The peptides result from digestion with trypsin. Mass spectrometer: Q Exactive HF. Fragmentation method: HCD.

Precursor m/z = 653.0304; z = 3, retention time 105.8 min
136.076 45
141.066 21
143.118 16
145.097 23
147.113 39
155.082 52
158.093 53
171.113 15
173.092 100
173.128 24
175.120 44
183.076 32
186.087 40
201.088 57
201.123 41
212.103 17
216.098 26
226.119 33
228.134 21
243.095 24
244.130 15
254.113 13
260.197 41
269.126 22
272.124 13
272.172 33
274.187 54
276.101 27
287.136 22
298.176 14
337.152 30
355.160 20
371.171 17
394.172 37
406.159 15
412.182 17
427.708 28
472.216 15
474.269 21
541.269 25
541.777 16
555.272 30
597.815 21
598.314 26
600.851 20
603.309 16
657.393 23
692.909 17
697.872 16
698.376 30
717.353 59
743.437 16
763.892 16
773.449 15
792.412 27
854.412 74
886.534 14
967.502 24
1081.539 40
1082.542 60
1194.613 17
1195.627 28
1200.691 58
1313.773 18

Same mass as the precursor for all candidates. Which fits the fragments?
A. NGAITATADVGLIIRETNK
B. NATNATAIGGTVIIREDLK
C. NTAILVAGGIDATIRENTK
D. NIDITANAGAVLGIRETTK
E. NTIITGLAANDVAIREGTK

Selected: B, NATNATAIGGTVIIREDLK.

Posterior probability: 0.99
Peak assignments:
147.113	y1
158.093	a2
186.087	b2
216.098	GGT internal
226.119	ATA-H2O internal
228.134	IGG internal
244.130	ATA internal
260.197	y2
269.126	b3-H2O
287.136	b3
472.216	b5
600.851	y11²⁺
657.393	y12²⁺
692.909	y13²⁺
743.437	y14²⁺
773.449	y6
854.412	b10-NH3
886.534	y7
1200.691	y11
1313.773	y12
Apparently also in the isolation window: EAATGMSLINLHNEAEVR [z=3] - y1 175.120, b2 201.088, b3 272.124, y2 274.187, y4 474.269, y5 603.309, y6 717.353, y9 1081.539